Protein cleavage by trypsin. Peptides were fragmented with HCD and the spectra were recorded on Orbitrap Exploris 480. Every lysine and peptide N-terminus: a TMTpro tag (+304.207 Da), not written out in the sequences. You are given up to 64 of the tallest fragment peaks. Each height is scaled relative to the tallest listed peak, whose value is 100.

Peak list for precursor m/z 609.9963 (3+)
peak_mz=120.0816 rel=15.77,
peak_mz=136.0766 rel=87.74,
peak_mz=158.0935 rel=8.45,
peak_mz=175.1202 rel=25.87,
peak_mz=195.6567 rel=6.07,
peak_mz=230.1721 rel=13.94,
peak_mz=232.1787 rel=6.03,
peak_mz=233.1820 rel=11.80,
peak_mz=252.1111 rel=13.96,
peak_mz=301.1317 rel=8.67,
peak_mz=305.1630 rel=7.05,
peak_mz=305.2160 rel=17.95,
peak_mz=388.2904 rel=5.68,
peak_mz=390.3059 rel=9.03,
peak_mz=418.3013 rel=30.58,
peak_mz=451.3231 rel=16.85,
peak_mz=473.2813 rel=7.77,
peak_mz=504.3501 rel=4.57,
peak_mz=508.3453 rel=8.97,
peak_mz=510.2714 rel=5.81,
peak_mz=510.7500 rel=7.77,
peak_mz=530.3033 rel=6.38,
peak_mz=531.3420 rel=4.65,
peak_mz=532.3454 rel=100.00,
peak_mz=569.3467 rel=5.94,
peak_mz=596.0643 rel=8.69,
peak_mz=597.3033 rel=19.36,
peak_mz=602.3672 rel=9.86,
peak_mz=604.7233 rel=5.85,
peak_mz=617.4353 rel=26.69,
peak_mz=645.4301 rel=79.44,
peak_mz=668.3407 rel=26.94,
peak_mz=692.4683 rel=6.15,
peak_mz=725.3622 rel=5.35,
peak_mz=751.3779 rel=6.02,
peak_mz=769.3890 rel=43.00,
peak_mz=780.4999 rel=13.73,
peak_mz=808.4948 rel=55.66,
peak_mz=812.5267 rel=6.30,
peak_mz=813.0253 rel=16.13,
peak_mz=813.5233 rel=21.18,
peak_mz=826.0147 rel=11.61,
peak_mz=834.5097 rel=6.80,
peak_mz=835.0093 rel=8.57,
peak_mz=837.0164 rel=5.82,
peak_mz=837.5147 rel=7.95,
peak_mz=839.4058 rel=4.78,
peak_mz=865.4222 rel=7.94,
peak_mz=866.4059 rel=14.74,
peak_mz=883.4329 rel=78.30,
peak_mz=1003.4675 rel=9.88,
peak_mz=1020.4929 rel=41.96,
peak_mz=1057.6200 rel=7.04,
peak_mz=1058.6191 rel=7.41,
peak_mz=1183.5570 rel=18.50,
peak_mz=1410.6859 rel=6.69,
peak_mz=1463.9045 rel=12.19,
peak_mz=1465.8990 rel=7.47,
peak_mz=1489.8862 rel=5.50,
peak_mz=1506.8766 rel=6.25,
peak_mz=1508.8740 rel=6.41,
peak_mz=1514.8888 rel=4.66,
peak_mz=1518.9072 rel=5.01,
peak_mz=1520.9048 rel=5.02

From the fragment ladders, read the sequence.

With a charge of 3+, the precursor at m/z 609.9963 amounts to 1826.967 Da as a neutral molecule.

y series | from C-terminus | start H2O + H+ (19.018):
y1 175.1202: +156.1024 = R
y ion 510.2714: +335.1512 = a stretch that the mass alone does not identify
y ion 597.3033: +87.0319 = S
y ion 668.3407: +71.0374 = A
y ion 769.3890: +101.0483 = T
y ion 883.4329: +114.0439 = N
y ion 1020.4929: +137.0600 = H
y ion 1183.5570: +163.0641 = Y
y ion 1410.6859: +227.1289 = a mass that would fit A + R, or L/I + N, or Q + V
Delta mass, final y ion to intact peptide (MH+): 417.29 = L/I with the terminal +304.21

b series, N-terminal residue first, counted from a proton (1.007):
b1 418.3013: +417.2940 = L/I with the terminal +304.21
b2 532.3454: +114.0441 = N
b3 645.4301: +113.0847 = L/I
b4 808.4948: +163.0647 = Y

Together the steps give LNLYHNTAS<335.1512>R, with each open stretch written as its mass. Leu and Ile weigh the same, so both are written L.

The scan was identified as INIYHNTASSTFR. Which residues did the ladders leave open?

335.1512: STF, 335.148 by calculation
Peptide mass: 1826.960 Da (calculated).

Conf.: 0.99
Ions assigned: 120.0816 = immonium F, 136.0766 = immonium Y, 158.0935 = y1-NH3+, 175.1202 = y1+, 252.1111 = HN internal, 301.1317 = YH internal, 305.1630 = y2-NH3+, 305.2160 = cleaved tag, 390.3059 = a1+, 418.3013 = b1+, 473.2813 = b5++, 504.3501 = a2+, 510.2714 = y4+, 510.7500 = y9++, 530.3033 = b6++, 532.3454 = b2+, 597.3033 = y5+, 617.4353 = a3+, 645.4301 = b3+, 668.3407 = y6+, 751.3779 = y7-H2O+, 769.3890 = y7+, 780.4999 = a4+, 808.4948 = b4+, 865.4222 = y8-H2O+, 866.4059 = y8-NH3+, 883.4329 = y8+, 1003.4675 = y9-NH3+, 1020.4929 = y9+, 1183.5570 = y10+, 1410.6859 = y12+